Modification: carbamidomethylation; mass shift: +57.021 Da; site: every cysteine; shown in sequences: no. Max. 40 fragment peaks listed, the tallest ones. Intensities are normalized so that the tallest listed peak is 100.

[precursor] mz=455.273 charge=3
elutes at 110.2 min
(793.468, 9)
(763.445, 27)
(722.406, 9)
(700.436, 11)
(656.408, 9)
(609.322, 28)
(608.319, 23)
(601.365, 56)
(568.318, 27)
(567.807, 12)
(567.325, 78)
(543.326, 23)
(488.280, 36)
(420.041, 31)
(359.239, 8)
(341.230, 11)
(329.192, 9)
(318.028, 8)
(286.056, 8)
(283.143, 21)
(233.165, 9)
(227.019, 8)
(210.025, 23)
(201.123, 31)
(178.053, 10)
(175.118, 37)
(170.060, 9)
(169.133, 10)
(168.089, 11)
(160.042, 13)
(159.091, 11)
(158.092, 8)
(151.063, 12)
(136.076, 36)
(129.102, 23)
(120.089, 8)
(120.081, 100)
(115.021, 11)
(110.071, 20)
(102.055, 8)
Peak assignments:
567.325	b5
601.365	y5
175.118	y1
488.280	y4
763.445	b7
341.230	b3
700.436	y6
102.055	immonium E
359.239	y3
158.092	y1-NH3
Suggested sequence: ARLPEPVIEALR
ID confidence: near certain
Calculated monoisotopic mass: 1362.7983 Da; Explained intensity: 33%; Bond coverage: 7 of 11; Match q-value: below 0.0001; From protein: Carboxymuconolactone decarboxylase-like domain-containing protein (PA2331, Q9I1E7); Organism: Pseudomonas aeruginosa; Observed mass: 1362.797 Da

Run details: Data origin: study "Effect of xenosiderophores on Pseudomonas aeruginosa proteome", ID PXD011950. Sample origin: Pseudomonas aeruginosa PAO1. Recorded for this sample: strain: PAO1; material: cell lysate; medium: iron-starvation medium. Proteolytic enzyme: trypsin. The instrument was Q Exactive.